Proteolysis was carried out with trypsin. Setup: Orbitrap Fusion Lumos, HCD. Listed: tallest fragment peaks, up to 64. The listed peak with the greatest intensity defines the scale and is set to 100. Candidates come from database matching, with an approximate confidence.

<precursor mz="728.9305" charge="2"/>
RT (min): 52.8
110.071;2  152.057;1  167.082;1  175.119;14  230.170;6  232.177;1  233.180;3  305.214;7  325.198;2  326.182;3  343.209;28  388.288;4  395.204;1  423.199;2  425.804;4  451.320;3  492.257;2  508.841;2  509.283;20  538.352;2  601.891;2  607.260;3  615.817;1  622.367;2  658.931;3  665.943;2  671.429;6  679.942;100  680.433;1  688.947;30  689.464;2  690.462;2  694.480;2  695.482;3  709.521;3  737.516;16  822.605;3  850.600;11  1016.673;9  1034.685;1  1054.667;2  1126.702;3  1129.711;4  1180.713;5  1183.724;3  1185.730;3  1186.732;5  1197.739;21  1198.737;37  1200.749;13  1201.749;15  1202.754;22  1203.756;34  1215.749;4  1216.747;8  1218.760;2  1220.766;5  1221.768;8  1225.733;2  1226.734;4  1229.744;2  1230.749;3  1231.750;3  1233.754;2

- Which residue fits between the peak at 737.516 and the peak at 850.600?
  A difference of 113.084 is observed; it matches leucine or isoleucine (L/I), residue mass 113.084.

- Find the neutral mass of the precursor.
  1455.846 Da. Working: subtract the proton mass 1.00728 from the m/z, then multiply by 2.

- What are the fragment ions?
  {"679.942": "precursor-H3PO4++", "343.209": "y3", "509.283": "y5-H3PO4", "737.516": "b1", "175.119": "y1", "850.600": "b2", "1016.673": "b4-H3PO4", "305.214": "whole tag", "709.521": "a1", "326.182": "y3-NH3", "822.605": "a2", "607.260": "y5", "622.367": "y6-H3PO4", "508.841": "b4-H3PO4++", "325.198": "y3-H2O"}

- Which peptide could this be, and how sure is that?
  1. [TMTpro]-K[TMTpro]LPS[Phospho]PAR (99%)

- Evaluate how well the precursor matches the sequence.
  Referenced to the computed m/z of 728.9303, the error is +0.3 ppm.